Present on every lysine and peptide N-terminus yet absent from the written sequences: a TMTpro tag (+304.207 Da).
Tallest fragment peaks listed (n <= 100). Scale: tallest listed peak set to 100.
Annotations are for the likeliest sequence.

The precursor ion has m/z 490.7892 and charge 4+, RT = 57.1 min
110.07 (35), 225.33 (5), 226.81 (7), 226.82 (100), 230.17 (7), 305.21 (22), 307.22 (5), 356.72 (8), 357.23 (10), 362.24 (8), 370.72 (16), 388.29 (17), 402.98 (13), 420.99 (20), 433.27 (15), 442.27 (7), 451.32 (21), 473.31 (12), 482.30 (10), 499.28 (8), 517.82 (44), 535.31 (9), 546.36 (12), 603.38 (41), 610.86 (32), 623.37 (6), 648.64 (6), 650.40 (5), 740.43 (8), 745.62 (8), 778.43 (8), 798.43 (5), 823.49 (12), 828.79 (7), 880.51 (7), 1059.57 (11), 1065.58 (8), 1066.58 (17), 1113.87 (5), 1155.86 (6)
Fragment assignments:
y1 +K	451.32
y3 +DG	623.37
y6++ +AIR	482.30
y7++ +A	517.82
y8++ +W	610.86
b1 +G	362.24
b2 +A	433.27
b3 +L	546.36
b4 +G	603.38
b5 +H	740.43
b5++	370.72
b7++ +WA	499.28
H immonium	110.07
whole tag	305.21
Top candidate: GALGHWAAIRDGK (firm, 99%)
PTMs: only the fixed ones | Formula: C76[13C]14H144N22[15N]4O22 | Mass error: -1.2 ppm | Bond coverage: 9 of 12 | Order not fixed by the main ion series: A8-R10, D11-G12

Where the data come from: The enzyme used for digestion was trypsin. Mass spectrometer: Orbitrap Fusion Lumos.